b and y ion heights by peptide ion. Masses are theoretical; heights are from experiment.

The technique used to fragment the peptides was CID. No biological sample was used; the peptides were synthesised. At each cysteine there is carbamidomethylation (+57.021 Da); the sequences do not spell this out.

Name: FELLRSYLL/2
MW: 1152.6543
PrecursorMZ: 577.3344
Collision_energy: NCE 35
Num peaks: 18
245.19 24 y2
277.12 23 b2
390.20 6 b3
408.25 2 y3
439.28 4 y7 2+
455.25 21 b7 2+
495.28 7 y4
503.29 63 b4
503.80 10 y8 2+
511.79 100 b8 2+
651.38 14 y5
659.39 12 b5
746.42 7 b6
764.47 11 y6
877.55 33 y7
909.48 52 b7
1006.59 2 y8
1022.57 26 b8

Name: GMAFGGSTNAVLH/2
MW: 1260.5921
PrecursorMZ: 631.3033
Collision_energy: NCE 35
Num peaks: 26
189.07 3 b2
260.11 16 b3
269.16 8 y2
368.23 16 y3
371.20 2 y7 2+
407.17 14 b4
428.22 3 y9 2+
439.27 21 y4
464.20 13 b5
501.75 52 y10 2+
521.22 15 b6
537.27 63 y11 2+
553.31 23 y5
602.79 26 y12 2+
608.25 26 b7
654.36 20 y6
709.30 6 b8
741.39 15 y7
798.41 36 y8
823.34 11 b9
855.43 100 y9
894.38 8 b10
993.45 6 b11
1002.50 31 y10
1073.54 8 y11
1106.53 10 b12

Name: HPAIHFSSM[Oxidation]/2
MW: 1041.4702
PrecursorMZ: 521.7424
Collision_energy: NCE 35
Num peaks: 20
166.05 18 y1
235.12 34 b2
253.09 17 y2
278.65 1 b5 2+
306.16 1 b3
340.12 12 y3
352.19 3 b6 2+
395.70 10 b7 2+
419.24 7 b4
439.22 14 b8 2+
453.21 100 y8 2+
487.19 17 y4
556.30 15 b5
624.24 8 y5
703.37 19 b6
737.33 5 y6
790.40 15 b7
808.37 31 y7
877.43 16 b8
905.42 40 y8

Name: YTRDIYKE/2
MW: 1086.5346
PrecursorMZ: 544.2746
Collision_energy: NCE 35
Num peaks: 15
265.12 1 b2
276.16 10 y2
276.66 1 y4 2+
406.70 1 b6 2+
421.22 1 b3
439.22 7 y3
462.74 2 y7 2+
470.75 23 b7 2+
536.25 22 b4
552.30 6 y4
649.33 23 b5
667.33 1 y5
812.39 100 b6
823.43 2 y6
940.49 14 b7

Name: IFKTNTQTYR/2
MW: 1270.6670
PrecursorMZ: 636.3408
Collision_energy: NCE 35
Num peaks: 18
261.16 5 b2
338.18 2 y2
389.25 5 b3
439.23 5 y3
490.30 11 b4
506.26 100 y8 2+
549.28 2 b9 2+
567.29 7 y4
579.80 28 y9 2+
604.35 15 b5
668.34 8 y5
705.39 2 b6
782.38 27 y6
833.45 2 b7
883.43 76 y7
934.50 2 b8
1011.52 22 y8
1097.56 7 b9